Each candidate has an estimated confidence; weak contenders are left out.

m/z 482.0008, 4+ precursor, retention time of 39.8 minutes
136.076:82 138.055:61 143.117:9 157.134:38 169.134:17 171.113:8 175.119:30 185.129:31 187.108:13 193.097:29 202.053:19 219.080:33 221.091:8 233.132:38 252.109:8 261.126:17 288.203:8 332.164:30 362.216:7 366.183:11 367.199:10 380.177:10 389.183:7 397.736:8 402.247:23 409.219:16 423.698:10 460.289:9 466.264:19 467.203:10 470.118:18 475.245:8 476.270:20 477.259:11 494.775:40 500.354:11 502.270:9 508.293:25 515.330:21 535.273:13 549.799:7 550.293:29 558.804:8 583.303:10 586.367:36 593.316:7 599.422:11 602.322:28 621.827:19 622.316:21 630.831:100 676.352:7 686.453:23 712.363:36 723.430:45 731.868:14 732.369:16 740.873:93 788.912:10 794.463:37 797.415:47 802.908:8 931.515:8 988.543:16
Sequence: IAM(ox)LGYGSQGHAHALNLR [secure, 99%]
Chemical formula: C83H133N27O24S
Calculated monoisotopic mass: 1923.9737 Da
Precursor error: +0.2 ppm
Taxon: Paracoccus denitrificans
Residues the ladder does not order: I1-A2
Peak identities: y1 +R = 175.119 | y2 +L = 288.203 | y3 +N = 402.247 | y4 +L = 515.330 | y5 +A = 586.367 | y6 +H = 723.430 | y6++ = 362.216 | y7 +A = 794.463 | y7++ = 397.736 | y8 +H = 931.515 | y8++ = 466.264 | y9 +G = 988.543 | y9++ = 494.775 | y10++ +Q = 558.804 | y11++ +S = 602.322 | y12++ +G = 630.831 | y13++ +Y = 712.363 | y13+++ = 475.245 | y14++ +G = 740.873 | y15++ +L = 797.415 | b2 +IA = 185.129 | b3 +M(ox) = 332.164 | b5 +LG = 502.270 | y10-NH3++ = 550.293 | y11-H2O++ = 593.316 | y12-H2O++ = 621.827 | y12-NH3++ = 622.316 | y14-H2O++ = 731.868 | a2 = 157.134 | internal-LG-CO = 143.117 | internal-LG = 171.113 | internal-GY-CO = 193.097 | internal-AM(ox) = 219.080 | internal-GY = 221.091 | internal-M(ox)L-CO = 233.132 | internal-M(ox)L = 261.126 | internal-AM(ox)LG = 389.183 | imm(Y) = 136.076 | y14-H2O++ isotope = 732.369

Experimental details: The sample under study is from Paracoccus denitrificans SD1. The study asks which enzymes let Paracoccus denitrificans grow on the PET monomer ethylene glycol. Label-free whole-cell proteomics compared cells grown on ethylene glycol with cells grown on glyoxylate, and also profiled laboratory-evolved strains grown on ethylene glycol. Cell pellets lysed in detergent with heat and sonication, reduced (TCEP), alkylated (iodoacetamide), SP3 cleanup and tryptic digest, C18 desalting; nanoLC C18 reversed-phase, Orbitrap, data-independent acquisition. Recorded for this sample: material: cells. The peptides result from digestion with trypsin. Measured on Orbitrap Exploris 480 (HCD).